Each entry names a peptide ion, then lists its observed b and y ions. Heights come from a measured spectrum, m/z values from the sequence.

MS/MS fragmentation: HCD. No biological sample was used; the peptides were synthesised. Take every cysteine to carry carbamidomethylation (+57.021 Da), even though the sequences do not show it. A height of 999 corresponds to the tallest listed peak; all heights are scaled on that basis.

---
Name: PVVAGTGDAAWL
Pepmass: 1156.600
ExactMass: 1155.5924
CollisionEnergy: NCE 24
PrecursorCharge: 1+
mz: [197.128, 296.197, 318.181, 367.234, 424.255, 525.303, 582.325, 632.304, 697.352, 733.352, 768.389, 790.373, 839.426, 861.410, 960.479, 1025.505]
intensity: [20, 40, 20, 60, 30, 110, 40, 20, 280, 50, 330, 180, 999, 180, 90, 669]
assignment: ["b2", "b3", "y2", "b4", "b5", "b6", "b7", "y6", "b8", "y7", "b9", "y8", "b10", "y9", "y10", "b11"]

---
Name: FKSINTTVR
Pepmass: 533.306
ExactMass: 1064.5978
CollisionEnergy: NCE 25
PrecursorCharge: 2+
mz: [175.119, 276.171, 363.203, 375.235, 459.772, 476.283, 590.326, 703.410, 790.442]
intensity: [30, 350, 50, 10, 200, 60, 140, 120, 999]
assignment: ["y1", "b2", "b3", "y3", "y8^2", "y4", "y5", "y6", "y7"]

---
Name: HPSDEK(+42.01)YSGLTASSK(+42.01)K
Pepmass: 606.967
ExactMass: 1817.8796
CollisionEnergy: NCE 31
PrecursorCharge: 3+
mz: [147.113, 235.119, 317.218, 404.250, 491.282, 493.714, 562.320, 663.367, 736.326, 833.473, 899.389, 920.505, 986.421, 1043.443, 1083.568]
intensity: [519, 90, 170, 140, 529, 110, 639, 999, 929, 370, 140, 500, 130, 709, 120]
assignment: ["y1", "b2", "y2", "y3", "y4", "b8^2", "y5", "y6", "b6", "y8", "b7", "y9", "b8", "b9", "y10"]

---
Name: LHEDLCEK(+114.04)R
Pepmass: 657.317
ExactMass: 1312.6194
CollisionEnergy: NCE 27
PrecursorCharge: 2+
mz: [175.119, 251.150, 380.193, 417.257, 495.220, 546.299, 600.775, 608.304, 706.330, 768.334, 819.414, 897.377, 934.441, 1063.484, 1139.515]
intensity: [40, 599, 160, 80, 80, 40, 909, 70, 140, 20, 150, 30, 300, 999, 20]
assignment: ["y1", "b2", "b3", "y2", "b4", "y3", "y8^2", "b5", "y4", "b6", "y5", "b7", "y6", "y7", "b8"]

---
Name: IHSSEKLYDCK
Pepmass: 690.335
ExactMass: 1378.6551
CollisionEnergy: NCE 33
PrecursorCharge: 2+
mz: [147.113, 251.150, 307.143, 338.182, 422.170, 537.267, 554.257, 565.263, 585.234, 617.282, 633.793, 682.352, 698.318, 795.436, 826.413, 955.455, 958.499, 1042.487, 1073.526, 1129.519, 1233.557, 1266.578]
intensity: [139, 999, 759, 152, 139, 25, 63, 51, 202, 38, 822, 63, 152, 51, 101, 63, 51, 240, 202, 923, 25, 25]
assignment: ["y1", "b2", "y2", "b3", "y3", "b9^2", "b5", "y9^2", "y4", "b10^2", "y10^2", "b6", "y5", "b7", "y6", "y7", "b8", "y8", "b9", "y9", "b10", "y10"]

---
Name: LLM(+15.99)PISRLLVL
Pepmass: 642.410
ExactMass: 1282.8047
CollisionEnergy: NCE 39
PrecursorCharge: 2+
mz: [132.102, 227.175, 231.170, 374.211, 414.244, 455.808, 470.786, 613.440, 700.472, 813.556, 827.481, 910.608, 940.565, 1053.649, 1057.644]
intensity: [50, 460, 70, 100, 70, 20, 10, 30, 120, 60, 60, 999, 20, 20, 50]
assignment: ["y1", "b2", "y2", "b3", "b7^2", "y8^2", "b8^2", "y5", "y6", "y7", "b7", "y8", "b8", "b9", "y9"]

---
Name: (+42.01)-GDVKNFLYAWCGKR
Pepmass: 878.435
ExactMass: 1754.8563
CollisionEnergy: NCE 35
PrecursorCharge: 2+
mz: [175.119, 215.066, 303.214, 314.135, 360.235, 442.230, 520.266, 556.273, 703.341, 706.345, 721.872, 771.406, 777.382, 940.446, 1053.530, 1200.598, 1314.641, 1442.736]
intensity: [649, 210, 60, 350, 170, 70, 250, 210, 110, 380, 90, 80, 719, 999, 799, 659, 949, 200]
assignment: ["y1", "b2", "y2", "b3", "y3", "b4", "y4", "b5", "b6", "y5", "y11^2", "y12^2", "y6", "y7", "y8", "y9", "y10", "y11"]

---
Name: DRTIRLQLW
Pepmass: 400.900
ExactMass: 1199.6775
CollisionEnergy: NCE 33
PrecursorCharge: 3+
mz: [205.097, 272.135, 318.181, 321.688, 373.183, 378.230, 442.259, 486.267, 498.801, 755.452, 883.511]
intensity: [224, 30, 30, 179, 30, 119, 999, 30, 149, 15, 15]
assignment: ["y1", "b2", "y2", "b5^2", "b3", "b6^2", "b7^2", "b4", "b8^2", "b6", "b7"]

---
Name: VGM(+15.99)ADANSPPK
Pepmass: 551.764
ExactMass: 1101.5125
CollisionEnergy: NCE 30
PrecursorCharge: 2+
mz: [147.113, 157.097, 244.166, 304.133, 341.218, 375.170, 428.250, 473.719, 502.229, 542.293, 613.330, 728.357, 799.394, 946.430, 1003.451]
intensity: [160, 140, 160, 250, 440, 100, 140, 390, 280, 130, 210, 539, 999, 160, 500]
assignment: ["y1", "b2", "y2", "b3", "y3", "b4", "y4", "y9^2", "y10^2", "y5", "y6", "y7", "y8", "y9", "y10"]

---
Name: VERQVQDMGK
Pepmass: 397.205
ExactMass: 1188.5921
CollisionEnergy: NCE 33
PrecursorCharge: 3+
mz: [147.113, 204.134, 229.118, 257.143, 306.677, 335.175, 385.219, 450.202, 481.248, 513.278, 545.769, 578.260, 612.346, 677.329, 855.432]
intensity: [509, 999, 110, 80, 30, 849, 290, 350, 280, 649, 629, 140, 170, 50, 60]
assignment: ["y1", "y2", "b2", "b4^2", "b5^2", "y3", "b3", "y4", "y8^2", "b4", "y9^2", "y5", "b5", "y6", "b7"]

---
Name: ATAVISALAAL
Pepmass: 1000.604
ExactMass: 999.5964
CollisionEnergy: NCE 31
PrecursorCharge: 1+
mz: [132.102, 173.092, 244.129, 343.198, 456.282, 543.314, 614.351, 727.435, 798.472, 869.509]
intensity: [60, 80, 539, 999, 380, 160, 589, 310, 240, 80]
assignment: ["y1", "b2", "b3", "b4", "b5", "b6", "b7", "b8", "b9", "b10"]

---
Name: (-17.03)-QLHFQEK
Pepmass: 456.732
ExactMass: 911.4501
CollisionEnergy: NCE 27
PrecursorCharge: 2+
mz: [147.113, 225.123, 276.155, 344.674, 362.182, 401.216, 404.214, 509.251, 551.282, 637.309, 688.341, 766.352]
intensity: [290, 30, 140, 999, 889, 40, 180, 230, 879, 270, 110, 250]
assignment: ["y1", "b2", "y2", "y5^2", "b3", "y6^2", "y3", "b4", "y4", "b5", "y5", "b6"]

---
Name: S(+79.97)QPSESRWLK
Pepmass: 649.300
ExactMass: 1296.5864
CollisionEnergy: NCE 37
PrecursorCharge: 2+
mz: [147.113, 260.197, 296.064, 446.276, 453.246, 501.772, 602.377, 689.409, 818.452, 905.484, 1002.537]
intensity: [120, 30, 20, 30, 30, 629, 20, 200, 150, 509, 999]
assignment: ["y1", "y2", "b2", "y3", "y7^2", "y8^2", "y4", "y5", "y6", "y7", "y8"]

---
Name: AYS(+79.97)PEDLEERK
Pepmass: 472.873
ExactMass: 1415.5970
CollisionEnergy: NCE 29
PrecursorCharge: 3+
mz: [147.113, 235.108, 303.214, 337.695, 395.209, 402.106, 432.257, 459.730, 508.256, 561.299, 674.383, 789.410, 918.453]
intensity: [320, 210, 150, 180, 120, 100, 280, 130, 999, 619, 410, 889, 370]
assignment: ["y1", "b2", "y2", "y5^2", "y6^2", "b3", "y3", "y7^2", "y8^2", "y4", "y5", "y6", "y7"]